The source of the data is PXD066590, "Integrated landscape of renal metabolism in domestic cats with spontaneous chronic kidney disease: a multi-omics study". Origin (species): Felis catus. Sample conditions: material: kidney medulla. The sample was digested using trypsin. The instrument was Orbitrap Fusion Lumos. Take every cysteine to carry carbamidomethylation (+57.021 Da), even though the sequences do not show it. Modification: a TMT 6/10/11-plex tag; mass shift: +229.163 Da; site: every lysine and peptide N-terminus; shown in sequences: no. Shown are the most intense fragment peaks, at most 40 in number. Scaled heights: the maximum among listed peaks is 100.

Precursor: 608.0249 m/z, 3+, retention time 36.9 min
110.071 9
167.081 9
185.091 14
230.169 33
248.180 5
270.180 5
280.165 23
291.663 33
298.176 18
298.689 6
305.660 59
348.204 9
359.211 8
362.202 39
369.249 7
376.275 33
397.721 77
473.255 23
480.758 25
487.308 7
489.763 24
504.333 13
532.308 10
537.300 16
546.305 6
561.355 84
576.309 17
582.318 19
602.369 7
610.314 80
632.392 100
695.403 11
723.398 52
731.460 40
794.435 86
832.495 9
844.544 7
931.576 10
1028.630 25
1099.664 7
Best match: ENHLAPSLVAGQK
Assignment confidence: secure
PTMs: only the fixed ones
Elemental formula: C75[13C]8H138N20[15N]2O23
Monoisotopic mass: 1821.0514 Da
Precursor error: +0.8 ppm
Explained intensity: 90%
Source protein: Cordon-bleu ubiquitin-like domain-containing protein (COBLL1, A0ABI7ZK83)
Residues: 707-719
Protein's organism: Felis catus
Measured neutral mass: 1821.053 Da
Order taken from the database: none
Identified fragments: 632.39 [y4]; 794.44 [b5]; 561.36 [y3]; 610.31 [b3]; 397.72 [b5^2]; 305.66 [b3^2]; 723.40 [b4]; 731.46 [y5]; 362.20 [b4^2]; 376.28 [y1]; 230.17 [tag ion]; 480.76 [b7-18^2]; 1028.63 [y8]; 489.76 [b7^2]; 280.17 [PSL-18 internal]; 473.26 [b2]; 582.32 [a3]; 298.18 [PSL internal]; 537.30 [b8-18^2]; 185.09 [PS internal]; 504.33 [y2]; 695.40 [a4]; 931.58 [y7]; 167.08 [PS-18 internal]; 110.07 [imm(H)]; 359.21 [b1]; 1099.66 [y9]; 844.54 [y6]; 487.31 [y2-17]; 546.31 [b8^2]